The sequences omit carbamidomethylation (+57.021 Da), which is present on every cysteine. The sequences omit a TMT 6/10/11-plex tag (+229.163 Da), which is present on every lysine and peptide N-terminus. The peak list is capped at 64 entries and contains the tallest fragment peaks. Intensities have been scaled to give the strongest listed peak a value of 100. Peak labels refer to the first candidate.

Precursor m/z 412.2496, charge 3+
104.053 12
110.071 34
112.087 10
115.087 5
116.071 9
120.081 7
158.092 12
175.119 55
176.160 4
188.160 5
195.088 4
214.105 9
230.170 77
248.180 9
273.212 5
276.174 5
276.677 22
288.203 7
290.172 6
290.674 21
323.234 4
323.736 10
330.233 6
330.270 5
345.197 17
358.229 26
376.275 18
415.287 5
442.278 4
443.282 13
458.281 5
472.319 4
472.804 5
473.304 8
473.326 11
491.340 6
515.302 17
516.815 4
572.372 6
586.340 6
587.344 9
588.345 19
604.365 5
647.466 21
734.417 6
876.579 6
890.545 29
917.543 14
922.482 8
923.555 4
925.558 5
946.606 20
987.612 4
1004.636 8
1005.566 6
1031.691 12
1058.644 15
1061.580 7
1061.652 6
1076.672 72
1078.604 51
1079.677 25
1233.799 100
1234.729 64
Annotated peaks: 175.119 is y(1), 890.545 is y(6), 345.197 is b(1), 458.281 is b(2), 515.302 is b(3), 158.092 is y(1)-17, 572.372 is y(3)-17, 1234.729 is p, 104.053 is immonium M, 112.087 is immonium R-17, 230.170 is tag ion
Proposed peptide: DLGMGKR, 80%

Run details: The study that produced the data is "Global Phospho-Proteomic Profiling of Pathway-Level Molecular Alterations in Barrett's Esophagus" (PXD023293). Organism(s): Homo sapiens. Sample conditions: material: esophageal biopsy; multiplexed: Barrett's esophagus, paired adjacent normal and non-Barrett's control biopsies. The digestion used trypsin. The mass spectrometer used for acquisition was Q Exactive HF-X. These are deconvoluted peaks, so an ion of higher charge, the precursor included, can appear at its 1+ m/z.